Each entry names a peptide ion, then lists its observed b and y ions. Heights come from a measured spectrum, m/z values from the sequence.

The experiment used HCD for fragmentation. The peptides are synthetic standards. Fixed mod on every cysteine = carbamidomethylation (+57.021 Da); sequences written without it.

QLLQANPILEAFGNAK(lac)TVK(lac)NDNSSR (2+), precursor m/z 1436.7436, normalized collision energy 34
175.119 / 35 (y1); 242.150 / 100 (b2); 262.151 / 15 (y2); 355.234 / 57 (b3); 463.226 / 91 (y4); 483.293 / 17 (b4); 554.330 / 15 (b5); 578.253 / 27 (y5);
668.373 / 21 (b6); 692.296 / 52 (y6); 878.509 / 11 (b8); 892.412 / 90 (y7); 991.480 / 49 (y8); 1092.528 / 66 (y9); 1292.644 / 44 (y10); 1363.681 / 19 (y11);
1477.724 / 16 (y12); 1534.746 / 83 (y13); 1681.814 / 67 (y14); 1752.851 / 60 (y15); 1881.894 / 38 (y16); 1994.978 / 26 (y17)

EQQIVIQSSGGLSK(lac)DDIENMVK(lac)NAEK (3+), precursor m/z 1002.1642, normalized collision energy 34
147.113 / 39 (y1); 258.108 / 27 (b2); 276.155 / 16 (y2); 347.193 / 24 (y3); 386.167 / 60 (b3); 461.235 / 77 (y4); 499.251 / 44 (b4); 598.320 / 48 (b5);
661.352 / 100 (y5); 711.404 / 17 (b6); 760.420 / 60 (y6); 839.462 / 7 (b7); 891.460 / 30 (y7); 939.462 / 4 (y15(2+)); 1005.503 / 55 (y8); 1127.569 / 10 (b11);
1134.546 / 69 (y9); 1247.630 / 19 (y10); 1362.657 / 23 (y11); 1477.684 / 38 (y12); 1677.800 / 8 (y13); 1764.832 / 17 (y14)

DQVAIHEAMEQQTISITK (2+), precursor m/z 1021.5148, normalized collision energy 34
147.113 / 16 (y1); 244.093 / 100 (b2); 248.160 / 44 (y2); 343.161 / 73 (b3); 361.245 / 12 (y3); 414.198 / 63 (b4); 448.277 / 45 (y4); 527.282 / 13 (b5);
561.361 / 11 (y5); 562.756 / 2 (b10(2+)); 626.785 / 2 (b11(2+)); 662.408 / 8 (y6); 664.341 / 19 (b6); 690.814 / 3 (b12(2+)); 741.338 / 5 (b13(2+)); 758.377 / 13 (y13(2+));
790.467 / 5 (y7); 793.384 / 24 (b7); 850.438 / 2 (y15(2+)); 864.421 / 27 (b8); 899.972 / 2 (y16(2+)); 918.525 / 6 (y8); 995.461 / 16 (b9); 1047.568 / 5 (y9);
1124.504 / 24 (b10); 1178.609 / 8 (y10); 1249.646 / 19 (y11); 1252.563 / 22 (b11); 1378.688 / 14 (y12); 1380.621 / 9 (b12); 1481.669 / 4 (b13); 1515.747 / 20 (y13);
1594.753 / 3 (b14); 1628.831 / 4 (y14); 1699.868 / 2 (y15)

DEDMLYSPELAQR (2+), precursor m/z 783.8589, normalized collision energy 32
175.119 / 78 (y1); 245.077 / 18 (b2); 303.178 / 12 (y2); 360.104 / 100 (b3); 374.215 / 5 (y3); 482.248 / 6 (y8(2+)); 487.299 / 6 (y4); 491.144 / 10 (b4);
604.228 / 9 (b5); 661.824 / 1 (y11(2+)); 713.394 / 50 (y6); 726.345 / 7 (y12(2+)); 800.426 / 65 (y7); 963.489 / 88 (y8); 1076.573 / 21 (y9); 1207.614 / 3 (y10);
1322.641 / 6 (y11)

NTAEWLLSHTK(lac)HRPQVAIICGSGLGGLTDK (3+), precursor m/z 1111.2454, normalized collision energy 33
147.113 / 50 (y1); 216.098 / 100 (b2); 262.140 / 45 (y2); 287.135 / 32 (b3); 363.187 / 76 (y3); 416.178 / 79 (b4); 533.293 / 17 (y5); 590.314 / 65 (y6);
602.257 / 64 (b5); 715.341 / 37 (b6); 760.420 / 25 (y8); 904.473 / 38 (y10); 1078.074 / 19 (b18(2+)); 1134.616 / 26 (b19(2+))

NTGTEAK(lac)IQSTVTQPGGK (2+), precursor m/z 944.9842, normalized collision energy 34
147.113 / 5 (y1); 204.134 / 6 (y2); 216.098 / 14 (b2); 261.156 / 8 (y3); 273.119 / 4 (b3); 358.208 / 100 (y4); 374.167 / 4 (b4); 486.267 / 5 (y5);
503.210 / 5 (b5); 574.247 / 4 (b6); 587.315 / 24 (y6); 686.383 / 9 (y7); 787.431 / 11 (y8); 874.463 / 21 (y9); 1002.521 / 30 (y10); 1115.605 / 31 (y11);
1315.722 / 13 (y12); 1386.759 / 10 (y13); 1515.801 / 4 (y14)